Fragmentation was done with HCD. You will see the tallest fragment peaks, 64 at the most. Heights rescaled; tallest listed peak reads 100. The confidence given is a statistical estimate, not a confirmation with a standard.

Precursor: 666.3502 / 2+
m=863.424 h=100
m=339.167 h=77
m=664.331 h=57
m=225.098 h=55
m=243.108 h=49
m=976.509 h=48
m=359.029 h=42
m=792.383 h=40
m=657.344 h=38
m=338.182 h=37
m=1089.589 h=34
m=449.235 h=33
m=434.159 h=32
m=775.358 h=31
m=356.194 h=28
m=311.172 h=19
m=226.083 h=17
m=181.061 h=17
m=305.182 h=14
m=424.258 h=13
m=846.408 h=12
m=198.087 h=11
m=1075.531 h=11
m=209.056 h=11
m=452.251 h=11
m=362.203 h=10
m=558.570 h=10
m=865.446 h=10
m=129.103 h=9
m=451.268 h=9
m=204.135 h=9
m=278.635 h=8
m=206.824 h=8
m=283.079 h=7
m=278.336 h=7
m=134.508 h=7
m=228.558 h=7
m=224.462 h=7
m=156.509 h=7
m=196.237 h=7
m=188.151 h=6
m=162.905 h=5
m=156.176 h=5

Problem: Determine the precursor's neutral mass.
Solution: (m/z − 1.00728) × 2 = 1330.686 Da.

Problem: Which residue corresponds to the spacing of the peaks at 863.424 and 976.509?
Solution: Observed 113.085, residue mass 113.084, matched to leucine or isoleucine (L/I).

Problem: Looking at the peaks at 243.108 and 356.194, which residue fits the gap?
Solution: The observed gap, 113.086, agrees with the residue mass of leucine or isoleucine (L/I), 113.084.

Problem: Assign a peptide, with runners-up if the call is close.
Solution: QNLIAQSQSGTGK (confident, 99%)

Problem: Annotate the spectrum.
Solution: y2 +GK 204.135, y3 +T 305.182, y4 +G 362.203, y5 +S 449.235, y7 +SQ 664.331, y8 +Q 792.383, y9 +A 863.424, y10 +I 976.509, y11 +L 1089.589, b2 +QN 243.108, b3 +L 356.194, y1-H2O 129.103, y8-NH3 775.358, y9-NH3 846.408, b2-H2O 225.098, b2-NH3 226.083, b3-H2O 338.182, b3-NH3 339.167, b4-H2O 451.268, b4-NH3 452.251, b8-H2O 865.446, p-H2O 2+ 657.344